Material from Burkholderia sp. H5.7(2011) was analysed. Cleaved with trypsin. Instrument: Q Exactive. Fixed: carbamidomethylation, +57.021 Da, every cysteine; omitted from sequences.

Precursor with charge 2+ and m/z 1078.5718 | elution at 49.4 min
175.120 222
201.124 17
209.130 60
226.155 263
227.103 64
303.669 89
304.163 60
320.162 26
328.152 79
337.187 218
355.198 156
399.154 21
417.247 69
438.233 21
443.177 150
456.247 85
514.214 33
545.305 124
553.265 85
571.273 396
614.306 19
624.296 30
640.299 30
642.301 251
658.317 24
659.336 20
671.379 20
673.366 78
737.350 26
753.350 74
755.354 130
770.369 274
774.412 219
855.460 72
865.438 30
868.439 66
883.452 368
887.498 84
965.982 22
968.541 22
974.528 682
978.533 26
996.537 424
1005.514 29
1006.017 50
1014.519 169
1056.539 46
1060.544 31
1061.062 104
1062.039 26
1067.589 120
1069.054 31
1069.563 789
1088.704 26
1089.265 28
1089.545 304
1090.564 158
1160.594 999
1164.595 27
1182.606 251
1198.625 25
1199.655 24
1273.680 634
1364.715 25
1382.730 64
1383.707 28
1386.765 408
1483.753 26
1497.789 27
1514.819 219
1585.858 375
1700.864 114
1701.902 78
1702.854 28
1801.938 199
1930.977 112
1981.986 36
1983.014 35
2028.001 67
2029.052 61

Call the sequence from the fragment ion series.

The precursor sits at m/z 1078.5718 with charge 2+, so the neutral mass is 2155.129 Da.

y ladder, read from the C-terminal end, beginning with water plus a proton (19.018):
y1 175.120: +156.102 = R
y2 304.163: +129.043 = E
y3 417.247: +113.084 = L/I
y4 545.305: +128.058 = Q
y5 673.366: +128.061 = Q
y6 774.412: +101.046 = T
y7 887.498: +113.086 = L/I
y8 974.528: +87.030 = S
y9 1089.545: +115.017 = D
y10 1160.594: +71.049 = A
y11 1273.680: +113.086 = L/I
y12 1386.765: +113.085 = L/I
y13 1514.819: +128.054 = Q
y14 1585.858: +71.039 = A
y16 1801.938: +216.080 = a gap that fits D + T, or E + S (order open)
y17 1930.977: +129.039 = E
From the end of the y ladder to the whole peptide (MH+): 225.16 = a gap that fits K + P (order open)

b series read N-terminus first; origin at a proton (1.007):
b2 226.155: +225.148 = a gap that fits K + P (order open)
b3 355.198: +129.043 = E
b4 456.247: +101.049 = T
b5 571.273: +115.026 = D
b7 770.369: +199.096 = a gap that fits A + Q (order open)
b8 883.452: +113.083 = L/I
b9 996.537: +113.085 = L/I
b10 1067.589: +71.052 = A
b11 1182.606: +115.017 = D
b13 1382.730: +200.124 = a gap that fits L/I + S, or T + V (order open)

Putting the steps together: {225.148}ETDAQLLADSLTQQLER. This is not a full sequence. L is written for L/I.

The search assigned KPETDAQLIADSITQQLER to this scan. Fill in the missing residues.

Gap 225.148 -> KP (225.148)
The whole peptide comes to 2155.112 Da, against 2155.129 measured.

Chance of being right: 99%
Fragment ions:
m/z 175.120: y1
m/z 201.124: internal-SI
m/z 209.130: b2-NH3
m/z 226.155: b2
m/z 227.103: internal-PE
m/z 304.163: y2
m/z 328.152: internal-PET
m/z 337.187: b3-H2O
m/z 355.198: b3
m/z 417.247: y3
m/z 438.233: b4-H2O
m/z 443.177: internal-PETD
m/z 456.247: b4
m/z 514.214: internal-PETDA
m/z 545.305: y4
m/z 553.265: b5-H2O
m/z 571.273: b5
m/z 624.296: b6-H2O
m/z 673.366: y5
m/z 753.350: b7-NH3
m/z 770.369: b7
m/z 774.412: y6
m/z 855.460: a8
m/z 865.438: b8-H2O
m/z 883.452: b8
m/z 887.498: y7
m/z 965.982: y17++
m/z 968.541: a9
m/z 974.528: y8
m/z 978.533: b9-H2O
m/z 996.537: b9
m/z 1005.514: y18-H2O++
m/z 1006.017: y18-NH3++
m/z 1014.519: y18++
m/z 1067.589: b10
m/z 1069.563: parent-H2O++
m/z 1089.545: y9
m/z 1160.594: y10
m/z 1164.595: b11-H2O
m/z 1182.606: b11
m/z 1273.680: y11
m/z 1364.715: b13-H2O
m/z 1382.730: b13
m/z 1386.765: y12
m/z 1483.753: b14
m/z 1497.789: y13-NH3
m/z 1514.819: y13
m/z 1585.858: y14
m/z 1700.864: y15
m/z 1801.938: y16
m/z 1930.977: y17